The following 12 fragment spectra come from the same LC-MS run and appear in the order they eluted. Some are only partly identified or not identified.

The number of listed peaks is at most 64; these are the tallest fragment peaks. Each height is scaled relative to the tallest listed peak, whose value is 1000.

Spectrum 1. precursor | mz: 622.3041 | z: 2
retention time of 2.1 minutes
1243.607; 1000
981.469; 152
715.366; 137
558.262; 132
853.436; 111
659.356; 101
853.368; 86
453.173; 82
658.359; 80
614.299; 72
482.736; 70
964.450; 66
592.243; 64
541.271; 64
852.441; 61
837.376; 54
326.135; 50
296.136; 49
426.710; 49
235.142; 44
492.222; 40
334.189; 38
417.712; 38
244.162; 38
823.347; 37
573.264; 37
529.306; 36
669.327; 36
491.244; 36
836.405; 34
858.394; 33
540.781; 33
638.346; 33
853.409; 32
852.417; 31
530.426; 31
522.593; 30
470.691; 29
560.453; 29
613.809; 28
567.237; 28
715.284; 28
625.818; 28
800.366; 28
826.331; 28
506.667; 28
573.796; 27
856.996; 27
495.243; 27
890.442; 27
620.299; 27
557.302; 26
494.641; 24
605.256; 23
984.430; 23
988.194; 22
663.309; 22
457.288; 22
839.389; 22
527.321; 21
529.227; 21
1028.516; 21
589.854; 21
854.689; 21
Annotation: [(244.162, "y2"), (529.306, "y4"), (715.366, "y5"), (852.441, "y6"), (426.710, "y6^2"), (981.469, "y7"), (491.244, "y7^2"), (540.781, "y8^2"), (529.227, "b4"), (417.712, "y6-H2O^2"), (964.450, "y7-NH3"), (482.736, "y7-NH3^2"), (826.331, "b6-H2O"), (492.222, "b7-NH3^2"), (235.142, "a2"), (1243.607, "precursor"), (453.173, "int EHE[Carbamidomethyl]")]
Proposed peptide: YVEHE[Carbamidomethyl]ERPK
Match confidence: 60%
Also possible: YVEH[Carbamidomethyl]EERPK (10%)
The fragments leave the site open.

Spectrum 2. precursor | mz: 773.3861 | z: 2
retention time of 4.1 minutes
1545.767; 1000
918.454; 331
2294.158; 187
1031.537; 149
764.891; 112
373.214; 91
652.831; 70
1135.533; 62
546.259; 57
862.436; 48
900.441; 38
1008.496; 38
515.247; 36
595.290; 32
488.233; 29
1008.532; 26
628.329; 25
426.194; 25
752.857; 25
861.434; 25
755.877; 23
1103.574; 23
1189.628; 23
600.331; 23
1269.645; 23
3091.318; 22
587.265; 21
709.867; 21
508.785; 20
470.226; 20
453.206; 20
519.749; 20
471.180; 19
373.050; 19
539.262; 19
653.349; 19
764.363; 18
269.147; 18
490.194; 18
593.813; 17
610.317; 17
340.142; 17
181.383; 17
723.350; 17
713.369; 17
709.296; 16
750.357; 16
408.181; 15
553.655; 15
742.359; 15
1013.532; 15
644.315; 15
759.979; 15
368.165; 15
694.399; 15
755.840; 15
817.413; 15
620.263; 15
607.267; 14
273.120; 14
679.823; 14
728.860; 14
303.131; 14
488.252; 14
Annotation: [(373.214, "y3"), (488.233, "y4"), (861.434, "y7"), (918.454, "y8"), (1031.537, "y9"), (1189.628, "y11"), (515.247, "b5"), (628.329, "b6"), (470.226, "y4-H2O"), (900.441, "y8-H2O"), (1013.532, "y9-H2O"), (426.194, "b4-H2O"), (610.317, "b6-H2O"), (764.891, "precursor-NH3^2"), (273.120, "int NSA")]
Proposed peptide: ELNSAIGTSK[Carbamidomethyl]DPEK
Match confidence: 40%

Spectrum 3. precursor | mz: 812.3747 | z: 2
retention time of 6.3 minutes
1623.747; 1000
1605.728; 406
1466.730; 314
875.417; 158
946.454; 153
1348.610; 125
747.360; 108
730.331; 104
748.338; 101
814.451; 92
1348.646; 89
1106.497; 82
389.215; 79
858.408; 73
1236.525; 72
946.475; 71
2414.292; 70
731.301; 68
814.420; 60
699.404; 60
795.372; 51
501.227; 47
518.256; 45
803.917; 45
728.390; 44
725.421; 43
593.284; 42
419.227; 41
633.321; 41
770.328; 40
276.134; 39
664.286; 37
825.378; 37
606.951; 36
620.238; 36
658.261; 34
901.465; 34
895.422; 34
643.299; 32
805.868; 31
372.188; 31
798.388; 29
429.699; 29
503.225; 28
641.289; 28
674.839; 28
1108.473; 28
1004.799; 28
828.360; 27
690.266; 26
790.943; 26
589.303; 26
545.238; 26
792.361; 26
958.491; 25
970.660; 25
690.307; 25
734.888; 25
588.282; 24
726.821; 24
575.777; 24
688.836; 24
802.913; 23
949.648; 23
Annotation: [(633.321, "y5"), (747.360, "y6"), (875.417, "y7"), (946.454, "y8"), (1106.497, "y9"), (1348.610, "y11"), (748.338, "y12^2"), (276.134, "b2"), (389.215, "b3"), (518.256, "b4"), (730.331, "y6-NH3"), (858.408, "y7-NH3"), (429.699, "y7-NH3^2"), (545.238, "y9-NH3^2"), (372.188, "b3-NH3"), (501.227, "b4-NH3")]
Proposed peptide: QFLEC[Carbamidomethyl]AQNQSD[Carbamidomethyl]VK
Match confidence: 65%

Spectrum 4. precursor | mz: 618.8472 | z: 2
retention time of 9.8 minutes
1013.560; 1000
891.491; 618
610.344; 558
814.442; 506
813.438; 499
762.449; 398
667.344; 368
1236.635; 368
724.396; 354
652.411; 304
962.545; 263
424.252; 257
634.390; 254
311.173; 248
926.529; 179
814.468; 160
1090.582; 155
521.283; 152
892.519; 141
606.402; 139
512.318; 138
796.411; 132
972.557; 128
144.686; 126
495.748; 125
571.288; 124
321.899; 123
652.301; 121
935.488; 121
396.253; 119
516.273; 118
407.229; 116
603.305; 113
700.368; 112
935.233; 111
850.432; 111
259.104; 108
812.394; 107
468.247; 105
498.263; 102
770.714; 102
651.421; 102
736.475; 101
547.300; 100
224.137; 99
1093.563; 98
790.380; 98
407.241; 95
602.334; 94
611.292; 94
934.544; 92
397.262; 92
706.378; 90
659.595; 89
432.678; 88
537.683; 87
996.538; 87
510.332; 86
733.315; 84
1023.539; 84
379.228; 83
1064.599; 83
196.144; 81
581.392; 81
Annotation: none
Proposed peptide: no peptide assigned

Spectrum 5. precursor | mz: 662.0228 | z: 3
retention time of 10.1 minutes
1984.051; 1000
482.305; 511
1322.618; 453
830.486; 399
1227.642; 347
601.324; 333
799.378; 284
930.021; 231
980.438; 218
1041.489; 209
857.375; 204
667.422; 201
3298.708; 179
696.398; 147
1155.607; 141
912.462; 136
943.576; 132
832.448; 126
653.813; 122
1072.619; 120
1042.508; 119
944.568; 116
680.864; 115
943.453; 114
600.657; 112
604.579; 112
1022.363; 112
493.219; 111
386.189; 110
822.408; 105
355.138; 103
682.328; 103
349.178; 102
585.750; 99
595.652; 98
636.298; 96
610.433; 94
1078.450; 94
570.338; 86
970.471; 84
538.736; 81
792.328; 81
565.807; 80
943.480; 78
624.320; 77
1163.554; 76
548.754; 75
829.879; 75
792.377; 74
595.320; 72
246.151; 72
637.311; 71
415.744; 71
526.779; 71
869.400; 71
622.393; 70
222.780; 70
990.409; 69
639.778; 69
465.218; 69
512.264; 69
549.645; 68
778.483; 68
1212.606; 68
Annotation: [(482.305, "y4"), (667.422, "y5"), (830.486, "y6"), (415.744, "y6^2"), (943.576, "y7"), (1072.619, "y8"), (636.298, "b6"), (799.378, "b7"), (912.462, "b8"), (1041.489, "b9"), (1984.051, "precursor")]
Proposed peptide: ALHGEQYLELYK[Carbamidomethyl]PLPR
Match confidence: 40%

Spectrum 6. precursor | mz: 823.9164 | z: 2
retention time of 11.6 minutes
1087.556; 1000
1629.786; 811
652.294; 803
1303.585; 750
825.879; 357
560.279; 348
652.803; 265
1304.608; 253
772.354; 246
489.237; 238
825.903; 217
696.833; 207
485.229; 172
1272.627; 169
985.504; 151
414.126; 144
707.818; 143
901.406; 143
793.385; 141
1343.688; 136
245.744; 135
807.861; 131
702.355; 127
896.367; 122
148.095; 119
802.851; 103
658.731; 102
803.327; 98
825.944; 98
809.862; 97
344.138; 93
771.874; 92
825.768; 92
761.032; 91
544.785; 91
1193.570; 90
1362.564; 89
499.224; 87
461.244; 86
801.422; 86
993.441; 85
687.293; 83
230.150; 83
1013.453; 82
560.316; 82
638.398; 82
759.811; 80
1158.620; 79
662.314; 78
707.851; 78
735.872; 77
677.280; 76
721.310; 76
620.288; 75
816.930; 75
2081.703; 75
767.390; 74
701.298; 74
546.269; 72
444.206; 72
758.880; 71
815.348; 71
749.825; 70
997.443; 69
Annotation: [(1087.556, "y10"), (1272.627, "y12"), (1343.688, "y13"), (489.237, "b4"), (560.279, "b5"), (772.354, "b7"), (461.244, "a4")]
Proposed peptide: [Carbamidomethyl]-VFANAPDSAC[Carbamidomethyl]VIGLR
Match confidence: 40%

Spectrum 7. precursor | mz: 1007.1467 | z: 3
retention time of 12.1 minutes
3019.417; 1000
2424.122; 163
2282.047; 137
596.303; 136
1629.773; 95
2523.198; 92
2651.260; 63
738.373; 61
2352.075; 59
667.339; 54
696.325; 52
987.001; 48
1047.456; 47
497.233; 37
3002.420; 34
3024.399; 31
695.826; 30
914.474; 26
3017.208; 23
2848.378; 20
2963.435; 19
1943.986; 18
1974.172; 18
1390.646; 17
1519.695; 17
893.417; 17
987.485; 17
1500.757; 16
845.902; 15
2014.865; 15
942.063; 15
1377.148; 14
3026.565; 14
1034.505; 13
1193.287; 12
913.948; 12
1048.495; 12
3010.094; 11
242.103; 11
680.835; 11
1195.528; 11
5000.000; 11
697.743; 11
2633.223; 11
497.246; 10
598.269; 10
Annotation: [(1047.456, "y9"), (1390.646, "y12"), (695.826, "y12^2"), (1519.695, "y13"), (2282.047, "y21"), (2424.122, "y23"), (2523.198, "y24"), (2651.260, "y25"), (497.233, "b4"), (596.303, "b5"), (667.339, "b6"), (738.373, "b7"), (1500.757, "b15"), (1629.773, "b16"), (987.001, "b19^2"), (2633.223, "y25-H2O"), (3019.417, "precursor")]
Proposed peptide: [Carbamidomethyl]-DPVQVAAPSDHGVGIEPVFPENTENSEK
Match confidence: 35%

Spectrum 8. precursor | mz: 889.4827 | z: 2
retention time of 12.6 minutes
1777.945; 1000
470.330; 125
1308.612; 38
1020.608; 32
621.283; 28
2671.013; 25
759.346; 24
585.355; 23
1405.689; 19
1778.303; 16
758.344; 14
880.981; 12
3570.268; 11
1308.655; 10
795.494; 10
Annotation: [(470.330, "y4"), (585.355, "y5"), (795.494, "y7"), (1020.608, "y9"), (621.283, "b5"), (758.344, "b6"), (1308.612, "b11"), (1777.945, "precursor")]
Proposed peptide: [Carbamidomethyl]-FTISDHPQPIDPLLK
Match confidence: 35%

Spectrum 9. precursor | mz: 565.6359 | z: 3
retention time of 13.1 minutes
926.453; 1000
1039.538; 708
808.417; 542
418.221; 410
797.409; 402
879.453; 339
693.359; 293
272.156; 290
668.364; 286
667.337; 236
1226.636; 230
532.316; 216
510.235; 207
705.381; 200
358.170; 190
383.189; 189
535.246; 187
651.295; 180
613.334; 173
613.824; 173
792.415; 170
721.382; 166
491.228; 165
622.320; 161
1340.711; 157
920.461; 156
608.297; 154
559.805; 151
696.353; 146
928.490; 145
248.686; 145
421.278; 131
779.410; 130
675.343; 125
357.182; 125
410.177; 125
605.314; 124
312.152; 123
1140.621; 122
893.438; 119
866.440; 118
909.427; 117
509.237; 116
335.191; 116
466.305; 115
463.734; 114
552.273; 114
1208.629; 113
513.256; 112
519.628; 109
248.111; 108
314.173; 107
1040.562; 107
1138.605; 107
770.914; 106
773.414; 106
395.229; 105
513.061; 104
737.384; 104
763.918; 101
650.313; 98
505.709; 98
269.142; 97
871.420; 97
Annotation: [(418.221, "y4"), (668.364, "y6"), (797.409, "y7"), (926.453, "y8"), (463.734, "y8^2"), (1039.538, "y9"), (1138.605, "y10"), (613.334, "y11^2"), (705.381, "y13^2"), (357.182, "b3"), (779.410, "y7-H2O"), (909.427, "y8-NH3"), (1208.629, "y11-NH3")]
Proposed peptide: [Carbamidomethyl]-VEALSVLEEHIAAEK
Match confidence: 65%
Also possible: VE[Carbamidomethyl]ALSVLEEHIAAEK (5%)
The fragments leave the site open.

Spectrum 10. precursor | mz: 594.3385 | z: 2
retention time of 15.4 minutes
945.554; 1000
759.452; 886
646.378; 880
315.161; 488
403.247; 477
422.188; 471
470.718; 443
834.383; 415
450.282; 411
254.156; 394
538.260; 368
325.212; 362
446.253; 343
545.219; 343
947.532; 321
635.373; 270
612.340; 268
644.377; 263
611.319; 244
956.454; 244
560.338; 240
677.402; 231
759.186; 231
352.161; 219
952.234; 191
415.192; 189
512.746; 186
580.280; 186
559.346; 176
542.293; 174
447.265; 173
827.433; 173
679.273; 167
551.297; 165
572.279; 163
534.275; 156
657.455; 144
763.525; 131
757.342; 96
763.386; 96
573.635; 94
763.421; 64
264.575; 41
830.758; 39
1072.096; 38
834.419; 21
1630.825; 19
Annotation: [(446.253, "y3"), (559.346, "y4"), (646.378, "y5"), (759.452, "y6"), (945.554, "y7"), (542.293, "b4"), (315.161, "y2-H2O"), (611.319, "b5-H2O")]
Proposed peptide: ELWLSLIE[Carbamidomethyl]K
Match confidence: 65%
Also possible: ELWLSLIEK[Carbamidomethyl] (5%)
The fragments leave the site open.

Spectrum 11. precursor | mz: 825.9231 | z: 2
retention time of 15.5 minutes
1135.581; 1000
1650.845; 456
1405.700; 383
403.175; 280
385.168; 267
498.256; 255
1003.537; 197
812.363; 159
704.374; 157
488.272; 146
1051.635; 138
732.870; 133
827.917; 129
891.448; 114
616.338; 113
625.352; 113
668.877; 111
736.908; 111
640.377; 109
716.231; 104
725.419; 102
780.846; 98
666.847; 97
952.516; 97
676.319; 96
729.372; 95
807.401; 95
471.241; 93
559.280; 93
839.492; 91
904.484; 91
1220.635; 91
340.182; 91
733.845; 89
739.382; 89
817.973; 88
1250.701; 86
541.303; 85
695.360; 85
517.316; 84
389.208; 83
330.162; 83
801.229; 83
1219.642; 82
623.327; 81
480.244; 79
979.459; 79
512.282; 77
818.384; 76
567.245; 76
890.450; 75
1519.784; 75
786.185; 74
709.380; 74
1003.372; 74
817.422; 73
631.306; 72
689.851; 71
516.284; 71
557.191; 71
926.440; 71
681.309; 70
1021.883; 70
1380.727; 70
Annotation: [(812.363, "y6"), (1135.581, "y9"), (732.870, "y12^2"), (403.175, "b4"), (839.492, "b8"), (1219.642, "b11"), (1405.700, "b12"), (559.280, "y9-H2O^2"), (385.168, "b4-H2O"), (498.256, "b5-H2O"), (817.422, "precursor-NH3^2"), (1650.845, "precursor"), (330.162, "int SEL"), (340.182, "int ELP"), (1220.635, "b11 iso1")]
Proposed peptide: SVSELPILHQDWLN
Match confidence: 85%
Mods: none

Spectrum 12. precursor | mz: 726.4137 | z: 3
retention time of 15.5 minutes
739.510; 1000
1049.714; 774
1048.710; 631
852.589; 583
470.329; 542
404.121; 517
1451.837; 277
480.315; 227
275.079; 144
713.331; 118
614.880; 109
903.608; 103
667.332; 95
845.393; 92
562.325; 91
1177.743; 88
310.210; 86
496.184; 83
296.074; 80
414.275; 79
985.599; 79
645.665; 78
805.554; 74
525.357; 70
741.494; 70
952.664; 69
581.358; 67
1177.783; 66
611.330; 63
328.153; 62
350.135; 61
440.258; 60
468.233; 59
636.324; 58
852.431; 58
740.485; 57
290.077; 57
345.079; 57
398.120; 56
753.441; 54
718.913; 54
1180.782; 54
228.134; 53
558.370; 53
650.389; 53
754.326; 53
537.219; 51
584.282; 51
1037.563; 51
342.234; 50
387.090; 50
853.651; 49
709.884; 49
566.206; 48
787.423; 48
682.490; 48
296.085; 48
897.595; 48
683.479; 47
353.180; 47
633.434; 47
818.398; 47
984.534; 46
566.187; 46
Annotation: [(470.329, "y4"), (682.490, "y6"), (739.510, "y7"), (852.589, "y8"), (1048.710, "y10"), (1177.743, "y11"), (1451.837, "y13"), (310.210, "int PVI"), (404.121, "int NC[Carbamidomethyl]E"), (480.315, "int PVIGL"), (1049.714, "y10 iso1")]
Proposed peptide: FHEALKNC[Carbamidomethyl]EPVIGLVPILK
Match confidence: 90%
Mods: carbamidomethylation on C8; Protein's organism: Mus musculus

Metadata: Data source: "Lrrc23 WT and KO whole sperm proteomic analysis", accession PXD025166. Sample organism: Mus musculus. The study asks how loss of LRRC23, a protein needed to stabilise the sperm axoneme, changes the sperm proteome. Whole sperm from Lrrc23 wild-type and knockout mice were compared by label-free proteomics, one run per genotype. Conditions of this sample: material: sperm; genotype: wild type; extract: urea lysate, trypsin digest. The enzyme used for digestion was trypsin. These spectra were measured on timsTOF Pro.